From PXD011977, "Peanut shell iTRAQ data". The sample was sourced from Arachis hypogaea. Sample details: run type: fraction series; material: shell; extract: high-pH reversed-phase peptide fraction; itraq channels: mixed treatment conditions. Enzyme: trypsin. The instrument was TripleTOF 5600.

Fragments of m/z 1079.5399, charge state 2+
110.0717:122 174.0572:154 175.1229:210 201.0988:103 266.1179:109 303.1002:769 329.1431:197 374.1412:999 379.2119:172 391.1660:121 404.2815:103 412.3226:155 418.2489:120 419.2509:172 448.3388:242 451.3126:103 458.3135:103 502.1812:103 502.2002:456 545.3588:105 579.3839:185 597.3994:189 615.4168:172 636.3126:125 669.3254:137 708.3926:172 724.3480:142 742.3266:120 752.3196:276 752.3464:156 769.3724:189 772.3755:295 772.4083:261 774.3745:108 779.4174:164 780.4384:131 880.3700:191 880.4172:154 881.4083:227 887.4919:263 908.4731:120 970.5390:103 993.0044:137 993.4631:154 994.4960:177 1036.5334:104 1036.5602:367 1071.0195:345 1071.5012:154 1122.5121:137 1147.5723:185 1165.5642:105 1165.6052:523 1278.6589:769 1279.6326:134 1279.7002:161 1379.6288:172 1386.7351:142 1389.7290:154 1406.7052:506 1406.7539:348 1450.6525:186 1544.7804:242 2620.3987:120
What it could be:
#1 [Acetyl]-MEAQIHQLEQEAYSAVLR - near certain
Modifications: acetylation on the N-terminus | Calculated monoisotopic mass: 2157.0525 Da | Mass error: +5.9 ppm | Intensity explained: 49% | Backbone bonds with an ion: 13 of 17 | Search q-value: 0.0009 | Measured neutral mass: 2157.065 Da
Matched peaks: y4 at 458.3135, y6 at 708.3926, y8 at 908.4731, y9 at 1036.5334, y10 at 1165.6052, y11 at 1278.6589, y12 at 1406.7052, y13++ at 772.4083, y17++ at 993.0044, b1 at 174.0572, b2 at 303.1002, b3 at 374.1412, b4 at 502.2002, b6 at 752.3464, b8 at 993.4631, b9 at 1122.5121, b11 at 1379.6288, b12 at 1450.6525, y10-H2O at 1147.5723, p-NH3++ at 1071.0195, int. EAQ at 329.1431, Imm-H at 110.0717